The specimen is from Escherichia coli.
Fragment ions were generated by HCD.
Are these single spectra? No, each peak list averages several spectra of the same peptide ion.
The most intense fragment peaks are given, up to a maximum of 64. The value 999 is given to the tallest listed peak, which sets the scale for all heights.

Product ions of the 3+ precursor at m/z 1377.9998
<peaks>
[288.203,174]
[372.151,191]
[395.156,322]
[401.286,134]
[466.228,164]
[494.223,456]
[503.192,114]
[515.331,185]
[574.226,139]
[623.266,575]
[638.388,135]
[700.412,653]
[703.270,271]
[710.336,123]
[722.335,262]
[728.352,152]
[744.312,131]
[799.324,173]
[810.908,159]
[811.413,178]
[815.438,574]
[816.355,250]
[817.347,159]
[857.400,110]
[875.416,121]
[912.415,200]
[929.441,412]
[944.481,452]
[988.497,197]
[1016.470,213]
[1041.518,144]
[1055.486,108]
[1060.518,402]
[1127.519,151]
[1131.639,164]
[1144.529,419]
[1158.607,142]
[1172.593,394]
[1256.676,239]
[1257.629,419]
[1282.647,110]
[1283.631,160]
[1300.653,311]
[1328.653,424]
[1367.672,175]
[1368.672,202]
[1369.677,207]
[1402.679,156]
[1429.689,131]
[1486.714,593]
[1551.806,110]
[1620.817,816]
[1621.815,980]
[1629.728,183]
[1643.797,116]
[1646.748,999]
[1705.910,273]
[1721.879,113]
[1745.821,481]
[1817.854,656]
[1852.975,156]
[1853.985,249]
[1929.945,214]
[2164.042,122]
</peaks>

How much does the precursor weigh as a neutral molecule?
A neutral mass of 4130.978 Da follows from (m/z − 1.00728) × 3.

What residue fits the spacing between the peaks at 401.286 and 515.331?
The step is 114.045; asparagine (N) has residue mass 114.043 and matches it.

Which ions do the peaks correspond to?
288.20 -> y2+; 401.29 -> y3+; 515.33 -> y4+; 700.41 -> y6+; 815.44 -> y7+; 944.48 -> y8+; 1172.59 -> y10+; 1300.65 -> y11+; 1429.69 -> y12+; 1486.71 -> y13+; 1646.75 -> y14+; 1745.82 -> y15+; 1929.95 -> y17+; 2164.04 -> y19+; 1402.68 -> y25++; 372.15 -> b3+; 503.19 -> b4+; 574.23 -> b5+; 703.27 -> b6+; 816.36 -> b7+; 929.44 -> b8+; 1016.47 -> b9+; 1144.53 -> b11+; 1257.63 -> b12+; 1328.65 -> b13+; 1282.65 -> y11-H2O+; 1283.63 -> y11-NH3+; 1629.73 -> y14-NH3+; 799.32 -> b7-NH3+; 912.42 -> b8-NH3+; 1055.49 -> b10-H2O+; 1127.52 -> b11-NH3+; 817.35 -> b7+ isotope

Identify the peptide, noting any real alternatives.
NEQMAELLSGALAPETLAESFIAVC[Carbamidomethyl]GEQLDEN[Deamidated]GQNLIR (prob. 99%)

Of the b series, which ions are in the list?
b3, b4, b5, b6, b7, b8, b9, b11, b12 and b13.

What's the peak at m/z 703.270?
The m/z 703.270 peak is b6+, meaning the first 6 residues (NEQMAE), charge 1+.

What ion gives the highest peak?
At m/z 1646.748 the ion is y14+, which denotes the last 14 residues (CGEQLDENGQNLIR), charge 1+.